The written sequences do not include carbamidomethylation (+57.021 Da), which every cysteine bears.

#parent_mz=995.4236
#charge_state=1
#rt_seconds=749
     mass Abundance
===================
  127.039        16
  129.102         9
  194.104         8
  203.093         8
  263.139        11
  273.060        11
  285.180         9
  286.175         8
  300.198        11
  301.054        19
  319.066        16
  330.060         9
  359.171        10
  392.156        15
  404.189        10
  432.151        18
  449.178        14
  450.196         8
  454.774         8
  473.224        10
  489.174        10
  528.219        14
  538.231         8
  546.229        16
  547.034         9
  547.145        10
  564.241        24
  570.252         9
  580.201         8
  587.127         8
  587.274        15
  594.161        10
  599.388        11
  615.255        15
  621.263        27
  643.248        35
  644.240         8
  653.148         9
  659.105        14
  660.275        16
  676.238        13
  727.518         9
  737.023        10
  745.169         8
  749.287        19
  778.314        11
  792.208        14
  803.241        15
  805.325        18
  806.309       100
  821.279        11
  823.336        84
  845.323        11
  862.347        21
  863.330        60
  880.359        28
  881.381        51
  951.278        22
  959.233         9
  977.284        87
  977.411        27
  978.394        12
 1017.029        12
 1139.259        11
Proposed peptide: GGPYGGGNYGP
How sure: high
Matched intensity: 48% | Bonds covered: 7 of 10 | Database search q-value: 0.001 | Taxon: Homo sapiens | Observed mass: 994.416 Da
Assigned peaks:
mz,ion
806.309,b9-17
823.336,b9
863.330,b10-17
881.381,y9
643.248,b8-17
880.359,b10
977.411,parent-18
621.263,y7
564.241,y6
862.347,b10-18
805.325,b9-18
660.275,b8
546.229,b7
392.156,int(GGNY)
528.219,b7-18
978.394,parent-17
450.196,y4

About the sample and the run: The sample was sourced from Homo sapiens. The sample: strain: A375; material: melanoma cells; genotype: wild type; extract: MHC class I immunopeptides (mild acid elution); method: Orbitrap Astral, data dependent acquisition. The peptides were measured without protease digestion. The peptide ions were fragmented by HCD.